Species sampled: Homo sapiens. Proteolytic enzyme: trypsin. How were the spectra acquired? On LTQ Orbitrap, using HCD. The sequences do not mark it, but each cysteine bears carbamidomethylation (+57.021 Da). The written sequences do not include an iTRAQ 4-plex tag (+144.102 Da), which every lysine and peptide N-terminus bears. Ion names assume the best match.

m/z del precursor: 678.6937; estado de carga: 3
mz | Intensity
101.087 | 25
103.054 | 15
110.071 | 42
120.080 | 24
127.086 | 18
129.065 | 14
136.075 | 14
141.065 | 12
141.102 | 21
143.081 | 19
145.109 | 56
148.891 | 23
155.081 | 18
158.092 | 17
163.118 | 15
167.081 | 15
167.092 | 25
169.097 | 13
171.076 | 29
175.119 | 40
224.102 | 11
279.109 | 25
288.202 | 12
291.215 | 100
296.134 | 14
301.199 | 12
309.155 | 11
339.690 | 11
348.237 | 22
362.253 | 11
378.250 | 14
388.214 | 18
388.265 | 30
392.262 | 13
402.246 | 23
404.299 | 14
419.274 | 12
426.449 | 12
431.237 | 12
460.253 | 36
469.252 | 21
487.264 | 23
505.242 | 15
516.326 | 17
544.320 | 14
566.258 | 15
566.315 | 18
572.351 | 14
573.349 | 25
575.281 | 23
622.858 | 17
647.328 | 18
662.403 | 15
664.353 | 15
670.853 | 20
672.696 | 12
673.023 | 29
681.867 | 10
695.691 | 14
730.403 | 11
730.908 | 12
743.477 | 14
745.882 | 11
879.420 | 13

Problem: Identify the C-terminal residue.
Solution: R, arginine.

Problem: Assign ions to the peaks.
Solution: whole tag 145.109 | y(1) 175.119 | b(3) 460.253 | prec-NH3(3+) 673.023 | b(4) 575.281 | y(8)(2+) 566.315 | y(1)-NH3 158.092 | y(9)(2+) 622.858 | y(4) 544.320 | y(3) 431.237 | prec-H2O(3+) 672.696 | y(11)(2+) isotope 730.908 | y(11)(2+) 730.403 | b(11)(2+) 745.882

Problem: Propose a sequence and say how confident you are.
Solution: {"LSDDNTIGKEEIQQR": "99%"}

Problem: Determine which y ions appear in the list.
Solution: y1, y3, y4, y8, y9 and y11.